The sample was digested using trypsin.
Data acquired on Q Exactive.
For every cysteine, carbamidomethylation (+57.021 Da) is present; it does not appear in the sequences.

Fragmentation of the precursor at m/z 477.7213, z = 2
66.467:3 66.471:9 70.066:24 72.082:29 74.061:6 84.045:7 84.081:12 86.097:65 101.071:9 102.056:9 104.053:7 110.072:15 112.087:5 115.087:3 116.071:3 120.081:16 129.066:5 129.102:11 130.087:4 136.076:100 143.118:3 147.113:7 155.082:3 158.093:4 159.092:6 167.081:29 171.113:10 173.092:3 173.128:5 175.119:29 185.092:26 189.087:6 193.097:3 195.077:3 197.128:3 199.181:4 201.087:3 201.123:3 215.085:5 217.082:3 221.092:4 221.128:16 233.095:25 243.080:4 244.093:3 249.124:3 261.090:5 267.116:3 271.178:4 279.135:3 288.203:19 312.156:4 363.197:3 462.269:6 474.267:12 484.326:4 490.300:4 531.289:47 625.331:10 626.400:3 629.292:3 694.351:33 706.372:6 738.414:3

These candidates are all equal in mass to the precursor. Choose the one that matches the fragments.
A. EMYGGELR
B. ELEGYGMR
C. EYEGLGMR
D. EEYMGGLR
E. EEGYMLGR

Choice A (EMYGGELR). Series b and y, matched ions: 6 for A, 1 for B, 1 for C, 2 for D and 1 for E.

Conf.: near certain
Fragment annotation: 136.076 immonium Y | 86.097 immonium L/I | 531.289 y5 | 694.351 y6 | 175.119 y1 | 233.095 a2 | 288.203 y2 | 474.267 y4 | 102.056 a1 | 84.045 immonium E-H2O | 104.053 immonium M | 261.090 b2 | 112.087 immonium R-NH3 | 243.080 b2-H2O | 271.178 y2-NH3 | 158.093 y1-NH3 | 221.092 internal YG | 244.093 internal GGE | 193.097 internal YG-CO